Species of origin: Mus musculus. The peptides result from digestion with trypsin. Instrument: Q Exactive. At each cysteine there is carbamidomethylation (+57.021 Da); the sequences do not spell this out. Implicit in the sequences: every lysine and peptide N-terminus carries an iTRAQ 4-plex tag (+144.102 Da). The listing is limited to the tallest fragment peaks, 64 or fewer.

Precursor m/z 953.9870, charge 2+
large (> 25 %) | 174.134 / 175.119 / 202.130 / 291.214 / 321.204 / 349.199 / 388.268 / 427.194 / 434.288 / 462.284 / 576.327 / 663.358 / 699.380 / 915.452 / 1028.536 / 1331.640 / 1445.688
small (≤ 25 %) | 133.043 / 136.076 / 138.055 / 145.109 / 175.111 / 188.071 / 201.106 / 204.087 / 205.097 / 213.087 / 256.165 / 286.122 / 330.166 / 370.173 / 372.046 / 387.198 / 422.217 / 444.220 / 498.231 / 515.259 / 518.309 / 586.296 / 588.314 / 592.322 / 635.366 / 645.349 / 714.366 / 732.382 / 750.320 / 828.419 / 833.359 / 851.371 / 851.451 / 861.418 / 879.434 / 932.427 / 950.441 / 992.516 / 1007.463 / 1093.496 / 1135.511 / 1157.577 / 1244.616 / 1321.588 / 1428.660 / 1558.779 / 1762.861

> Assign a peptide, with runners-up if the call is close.
GFLNSSELSELAAGPDR [very strong]

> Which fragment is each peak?
intact tag = 145.11, a1 = 174.13, y1 = 175.12, b1 = 202.13, int(PD) = 213.09, int(LAA) = 256.17, a2 = 321.20, int(SEL) = 330.17, b2 = 349.20, y3-NH3 = 370.17, y3 = 387.20, y4-NH3 = 427.19, a3 = 434.29, y4 = 444.22, b3 = 462.28, y5-NH3 = 498.23, y5 = 515.26, b4 = 576.33, y6 = 586.30, a5 = 635.37, b5-H2O = 645.35, b5 = 663.36, y7 = 699.38, b6-H2O = 732.38, y8 = 828.42, b7-H2O = 861.42, b7 = 879.43, y9 = 915.45, b8 = 992.52, y10 = 1028.54, y11 = 1157.58, y12 = 1244.62, y13 = 1331.64, y14-NH3 = 1428.66, y14 = 1445.69, y15 = 1558.78

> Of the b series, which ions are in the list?
b1, b2, b3, b4, b5, b7 and b8.

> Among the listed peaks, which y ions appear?
y1, y3, y4, y5, y6, y7, y8, y9, y10, y11, y12, y13, y14 and y15.